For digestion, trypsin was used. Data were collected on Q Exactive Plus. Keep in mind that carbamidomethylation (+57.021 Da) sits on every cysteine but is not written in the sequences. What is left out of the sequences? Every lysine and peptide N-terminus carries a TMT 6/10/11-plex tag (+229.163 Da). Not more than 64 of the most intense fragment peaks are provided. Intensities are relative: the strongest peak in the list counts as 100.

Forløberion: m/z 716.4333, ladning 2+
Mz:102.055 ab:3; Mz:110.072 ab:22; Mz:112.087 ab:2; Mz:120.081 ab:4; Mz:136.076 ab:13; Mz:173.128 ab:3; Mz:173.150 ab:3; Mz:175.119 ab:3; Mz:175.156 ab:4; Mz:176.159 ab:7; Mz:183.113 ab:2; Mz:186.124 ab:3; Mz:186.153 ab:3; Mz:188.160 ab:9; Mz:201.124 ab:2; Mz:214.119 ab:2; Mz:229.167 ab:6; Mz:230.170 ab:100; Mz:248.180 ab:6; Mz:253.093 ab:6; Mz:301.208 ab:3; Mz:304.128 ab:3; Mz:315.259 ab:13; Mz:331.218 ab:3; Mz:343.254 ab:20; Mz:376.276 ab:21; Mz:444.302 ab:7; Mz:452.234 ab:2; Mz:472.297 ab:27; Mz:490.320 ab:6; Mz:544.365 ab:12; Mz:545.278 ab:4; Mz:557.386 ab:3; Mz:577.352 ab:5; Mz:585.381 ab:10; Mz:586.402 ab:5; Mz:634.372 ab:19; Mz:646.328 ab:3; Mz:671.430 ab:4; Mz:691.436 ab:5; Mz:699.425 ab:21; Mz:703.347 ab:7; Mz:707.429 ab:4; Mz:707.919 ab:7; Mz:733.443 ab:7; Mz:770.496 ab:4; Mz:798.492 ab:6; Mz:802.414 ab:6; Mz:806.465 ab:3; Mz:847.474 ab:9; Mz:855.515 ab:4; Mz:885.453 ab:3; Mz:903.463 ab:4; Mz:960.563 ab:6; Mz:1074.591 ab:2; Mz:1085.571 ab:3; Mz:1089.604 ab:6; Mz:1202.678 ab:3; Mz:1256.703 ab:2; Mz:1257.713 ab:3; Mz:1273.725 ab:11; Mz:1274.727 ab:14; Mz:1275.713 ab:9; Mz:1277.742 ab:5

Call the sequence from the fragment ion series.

Converting the precursor at m/z 716.4333 (2+) to neutral mass gives 1430.852 Da.

y series (read from the C-terminus; start 19.018, water plus a proton):
y1 376.276: +357.258 = K(+229.16)
y2 490.320: +114.044 = N
y3 577.352: +87.032 = S
y4 634.372: +57.020 = G
y5 733.443: +99.071 = V
y7 960.563: +227.120 = possibly A + R, or L/I + N, or Q + V
y8 1089.604: +129.041 = E
Gap between the last y ion and the whole peptide (MH+): 342.26 = L/I with the terminal +229.16

b ladder from the N-terminus, baseline proton = 1.007:
b1 343.254: +342.247 = L/I with the terminal +229.16
b2 472.297: +129.043 = E
b3 585.381: +113.084 = L/I
b4 699.425: +114.044 = N
b5 798.492: +99.067 = V
b6 855.515: +57.023 = G
Mass difference, last b ion to MH+ minus H2O: 558.33 = unidentified residues

Peptide: LELNVGSNK | calculated mass: 1430.850 Da. The mass differences alone cannot distinguish L from I.

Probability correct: 99%
Peaks accounted for: {"376.276": "y1", "490.320": "y2", "577.352": "y3", "634.372": "y4", "733.443": "y5", "960.563": "y7", "1089.604": "y8", "343.254": "b1", "472.297": "b2", "585.381": "b3", "699.425": "b4", "798.492": "b5", "855.515": "b6", "315.259": "a1", "444.302": "a2", "557.386": "a3", "671.430": "a4", "770.496": "a5", "707.429": "prec-H2O^2", "707.919": "prec-NH3^2", "102.055": "E immonium", "230.170": "intact tag"}
Apparently also in the isolation window: ENTEVTVTVHDFPAK [z=3] - y3 544.365, y4 691.436, b4 703.347, b5 802.414, y5 806.465, b6 903.463